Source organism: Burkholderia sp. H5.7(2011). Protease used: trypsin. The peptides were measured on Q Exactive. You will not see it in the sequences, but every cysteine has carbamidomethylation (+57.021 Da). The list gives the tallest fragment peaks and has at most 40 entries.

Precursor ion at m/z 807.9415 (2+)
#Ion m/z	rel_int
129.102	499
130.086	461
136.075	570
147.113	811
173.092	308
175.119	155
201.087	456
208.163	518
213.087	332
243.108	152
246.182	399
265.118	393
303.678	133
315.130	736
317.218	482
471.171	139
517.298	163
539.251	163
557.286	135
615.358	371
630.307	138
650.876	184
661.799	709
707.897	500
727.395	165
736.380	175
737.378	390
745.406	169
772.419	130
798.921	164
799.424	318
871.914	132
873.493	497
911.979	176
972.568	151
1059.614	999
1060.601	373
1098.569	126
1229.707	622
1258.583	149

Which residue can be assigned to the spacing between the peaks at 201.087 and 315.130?
For a gap of 114.043, the match is asparagine (N), with residue mass 114.043.

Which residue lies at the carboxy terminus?
Lysine, symbol K.

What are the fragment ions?
147.113 -> y1 +K; 246.182 -> y2 +V; 317.218 -> y3 +A; 517.298 -> y5 +AE; 745.406 -> y7 +EV; 972.568 -> y9 +VK; 1229.707 -> y12 +GLS; 615.358 -> y12^2; 650.876 -> y13^2 +A; 707.897 -> y14^2 +N; 772.419 -> y15^2 +E; 201.087 -> b2 +AE; 315.130 -> b3 +N; 1098.569 -> b11; 129.102 -> y1-18; 130.086 -> y1-17; 727.395 -> y7-18; 539.251 -> b6-17; 173.092 -> a2; 799.424 -> prec-17^2; 243.108 -> internal NAG

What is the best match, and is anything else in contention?
AENAGLSVKEVAEAVK - 0.99

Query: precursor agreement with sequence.
From the calculated m/z, 807.9385, an error of +3.7 ppm follows.